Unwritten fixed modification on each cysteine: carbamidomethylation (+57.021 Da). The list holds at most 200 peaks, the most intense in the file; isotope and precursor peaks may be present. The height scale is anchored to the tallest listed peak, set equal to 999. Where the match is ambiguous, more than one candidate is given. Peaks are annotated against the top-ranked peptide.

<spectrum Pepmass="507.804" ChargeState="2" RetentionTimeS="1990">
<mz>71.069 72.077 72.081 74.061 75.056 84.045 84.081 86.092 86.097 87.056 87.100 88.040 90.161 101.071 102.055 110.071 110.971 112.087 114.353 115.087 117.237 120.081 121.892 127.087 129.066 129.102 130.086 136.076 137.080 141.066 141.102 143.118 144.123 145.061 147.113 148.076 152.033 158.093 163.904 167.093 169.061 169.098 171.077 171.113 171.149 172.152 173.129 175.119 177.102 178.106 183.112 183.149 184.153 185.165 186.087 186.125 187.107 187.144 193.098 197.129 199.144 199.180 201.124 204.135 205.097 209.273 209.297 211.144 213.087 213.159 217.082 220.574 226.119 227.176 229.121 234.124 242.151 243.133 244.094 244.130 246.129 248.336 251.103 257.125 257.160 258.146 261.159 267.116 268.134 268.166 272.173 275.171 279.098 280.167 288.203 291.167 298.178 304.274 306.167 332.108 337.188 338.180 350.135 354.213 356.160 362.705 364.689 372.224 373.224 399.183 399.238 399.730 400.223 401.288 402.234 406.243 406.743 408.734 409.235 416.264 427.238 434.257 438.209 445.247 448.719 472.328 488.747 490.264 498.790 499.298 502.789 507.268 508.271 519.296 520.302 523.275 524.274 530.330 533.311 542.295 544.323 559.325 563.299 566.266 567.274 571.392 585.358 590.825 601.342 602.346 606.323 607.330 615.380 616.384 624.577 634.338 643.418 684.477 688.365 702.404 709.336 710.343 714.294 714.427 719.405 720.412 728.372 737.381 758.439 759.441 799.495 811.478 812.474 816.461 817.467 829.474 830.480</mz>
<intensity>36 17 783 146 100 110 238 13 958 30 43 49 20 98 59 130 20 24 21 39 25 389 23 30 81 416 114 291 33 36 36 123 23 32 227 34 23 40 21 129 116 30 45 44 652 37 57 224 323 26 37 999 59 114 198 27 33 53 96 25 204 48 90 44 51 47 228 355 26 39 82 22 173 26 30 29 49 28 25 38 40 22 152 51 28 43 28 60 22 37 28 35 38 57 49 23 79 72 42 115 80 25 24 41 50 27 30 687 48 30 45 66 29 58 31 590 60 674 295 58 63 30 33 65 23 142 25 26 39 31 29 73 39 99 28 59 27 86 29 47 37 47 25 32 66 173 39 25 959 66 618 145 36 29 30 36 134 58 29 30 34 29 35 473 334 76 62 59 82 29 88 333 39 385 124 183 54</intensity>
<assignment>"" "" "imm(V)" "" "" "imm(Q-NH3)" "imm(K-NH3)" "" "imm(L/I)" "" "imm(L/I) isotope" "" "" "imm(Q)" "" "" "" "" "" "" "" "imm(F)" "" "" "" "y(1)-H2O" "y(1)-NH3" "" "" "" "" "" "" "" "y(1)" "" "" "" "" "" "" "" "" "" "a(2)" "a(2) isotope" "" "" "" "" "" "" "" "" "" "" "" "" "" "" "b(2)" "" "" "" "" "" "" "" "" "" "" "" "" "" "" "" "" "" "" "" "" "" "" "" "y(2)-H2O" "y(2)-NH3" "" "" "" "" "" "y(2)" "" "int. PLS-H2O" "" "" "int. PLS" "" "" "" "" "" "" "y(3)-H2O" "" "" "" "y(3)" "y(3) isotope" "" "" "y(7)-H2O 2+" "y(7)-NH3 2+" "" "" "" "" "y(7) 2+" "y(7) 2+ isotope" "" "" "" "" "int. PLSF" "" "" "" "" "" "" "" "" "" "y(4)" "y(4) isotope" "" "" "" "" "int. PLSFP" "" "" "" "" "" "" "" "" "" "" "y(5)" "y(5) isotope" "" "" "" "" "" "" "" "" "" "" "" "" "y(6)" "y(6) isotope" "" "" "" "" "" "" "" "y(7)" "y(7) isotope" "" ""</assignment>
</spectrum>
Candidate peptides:
1. VVPLSFPQK (prob. 99%)
Intensity explained: 42%; Cleavages seen: 7 of 8; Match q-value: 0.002; Source protein: Putative carbonyl reductase 1 (TGGT1_290890, S7W4F8); Organism: Toxoplasma gondii; Precursor neutral mass: 1013.593 Da

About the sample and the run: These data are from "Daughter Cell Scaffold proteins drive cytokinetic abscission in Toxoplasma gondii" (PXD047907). The analysed material came from Toxoplasma gondii GT1. The study characterises Daughter Cell Scaffold proteins (DCS1, DCS2, PP2A-B2/DCS3) needed for cytokinetic abscission in Toxoplasma gondii tachyzoites. HA-tagged auxin-degradable strains and the parental Tir1 strain were used in anti-HA co-immunoprecipitations, with input and bound fractions analysed by mass spectrometry to find interacting partners. Sample details: material: tachyzoites. The proteins underwent trypsin digestion. Spectrometer: Q Exactive.